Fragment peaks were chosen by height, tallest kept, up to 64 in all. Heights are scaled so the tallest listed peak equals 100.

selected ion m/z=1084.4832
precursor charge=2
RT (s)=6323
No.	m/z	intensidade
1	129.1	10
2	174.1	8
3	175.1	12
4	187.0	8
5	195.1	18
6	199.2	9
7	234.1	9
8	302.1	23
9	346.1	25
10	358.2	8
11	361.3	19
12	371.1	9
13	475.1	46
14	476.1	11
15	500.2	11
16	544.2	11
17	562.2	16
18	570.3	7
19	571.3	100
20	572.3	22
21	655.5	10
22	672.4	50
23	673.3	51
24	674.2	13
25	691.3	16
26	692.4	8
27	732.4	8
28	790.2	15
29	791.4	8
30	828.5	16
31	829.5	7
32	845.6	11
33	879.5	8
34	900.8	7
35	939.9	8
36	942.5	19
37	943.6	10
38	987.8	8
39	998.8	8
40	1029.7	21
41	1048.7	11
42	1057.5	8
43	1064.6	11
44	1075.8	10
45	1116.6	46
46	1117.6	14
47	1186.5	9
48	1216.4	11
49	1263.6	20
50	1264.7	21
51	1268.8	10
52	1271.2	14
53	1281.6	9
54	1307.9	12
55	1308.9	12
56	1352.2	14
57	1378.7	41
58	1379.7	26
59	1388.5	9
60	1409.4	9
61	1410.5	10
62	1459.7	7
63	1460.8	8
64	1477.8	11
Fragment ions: b1 174.1, y1 175.1, b3 346.1, y2 361.3, b4 475.1, b4 iso1 476.1, b5-H2O 544.2, b5 562.2, y4 571.3, y4 iso1 572.3, y5 672.4, b6-H2O 673.3, b6-H2O iso1 674.2, b6 691.3, b6 iso1 692.4, b7 790.2, b7 iso1 791.4, y7 828.5, y7 iso1 829.5, y8 942.5, y8 iso1 943.6, y9 1029.7, y10 1116.6, y10 iso1 1117.6, y11 1263.6, y12 1378.7, y12 iso1 1379.7, y13-H2O 1459.7, y13-NH3 1460.8, y13 1477.8
Best match: [Acetyl]-MDGESEVDFSSNGVTPLWR (confidence 99%)
Molecular formula: C93H138N24O34S; Calculated mass: 2166.9528 Da; Explained intensity: 65%; Backbone bonds with an ion: 15 of 18; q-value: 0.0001; From protein: Rho guanine nucleotide exchange factor 26 (Arhgef26, D3YYY8); Location: 1-19; Protein's organism: Mus musculus; Measured neutral mass: 2166.952 Da

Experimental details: The origin of the sample is Mus musculus. The sample: strain: Swiss; material: brain synaptic membrane fraction; time: postnatal day 15; extract: immunoprecipitation, on-bead tryptic digest. For digestion, trypsin was used. Mass spectrometer: Orbitrap Fusion Lumos. Fragmentation method: HCD. Fragment m/z values are accurate only to about 0.5.